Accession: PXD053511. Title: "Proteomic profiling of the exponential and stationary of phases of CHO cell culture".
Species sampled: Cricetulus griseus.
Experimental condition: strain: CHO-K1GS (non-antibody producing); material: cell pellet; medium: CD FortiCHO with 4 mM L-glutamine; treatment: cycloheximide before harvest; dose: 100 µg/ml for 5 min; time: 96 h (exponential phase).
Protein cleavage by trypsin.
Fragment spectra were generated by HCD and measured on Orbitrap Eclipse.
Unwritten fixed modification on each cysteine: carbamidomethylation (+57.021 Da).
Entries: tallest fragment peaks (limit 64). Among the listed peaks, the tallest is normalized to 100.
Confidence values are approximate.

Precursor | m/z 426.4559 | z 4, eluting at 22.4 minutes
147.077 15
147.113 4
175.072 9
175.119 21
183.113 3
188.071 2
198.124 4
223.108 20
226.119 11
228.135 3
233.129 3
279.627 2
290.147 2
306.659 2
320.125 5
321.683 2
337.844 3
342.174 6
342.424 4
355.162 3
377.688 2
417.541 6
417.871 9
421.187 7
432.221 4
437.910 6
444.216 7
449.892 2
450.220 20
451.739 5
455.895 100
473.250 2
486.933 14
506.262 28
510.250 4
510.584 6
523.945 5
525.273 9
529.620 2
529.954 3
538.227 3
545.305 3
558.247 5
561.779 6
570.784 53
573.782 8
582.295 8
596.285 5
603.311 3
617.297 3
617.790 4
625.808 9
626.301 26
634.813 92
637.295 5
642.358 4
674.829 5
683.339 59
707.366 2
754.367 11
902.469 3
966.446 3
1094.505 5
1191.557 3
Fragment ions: 147.077 a2; 175.072 b2; 175.119 y1; 198.124 int. PQ-CO; 226.119 int. PQ; 279.627 y4++; 290.147 y2; 320.125 b3-H2O; 337.844 y8+++; 342.174 y11++++; 342.424 y11++++ iso1; 355.162 int. PQE; 377.688 y6++; 421.187 y3; 455.895 y11+++; 506.262 y8++; 510.250 y12+++; 510.584 y12+++ iso1; 558.247 y4; 561.779 y9-H2O++; 570.784 y9++; 625.808 y10-H2O++; 626.301 y10-NH3++; 634.813 y10++; 674.829 y11-NH3++; 683.339 y11++; 754.367 y6
Sequence: SSYPQETRPVHMDR (99%)
Chemical formula: C71H111N23O24S | Theoretical neutral mass: 1701.7893 Da | Explained intensity: 72% | Backbone bonds with an ion: 10 of 13 | Protein match: Nucleoporin Nup37 (Nup37, G3H675) | Measured neutral mass: 1701.794 Da | Residues whose order the peaks leave open: T7-R8, P9-V10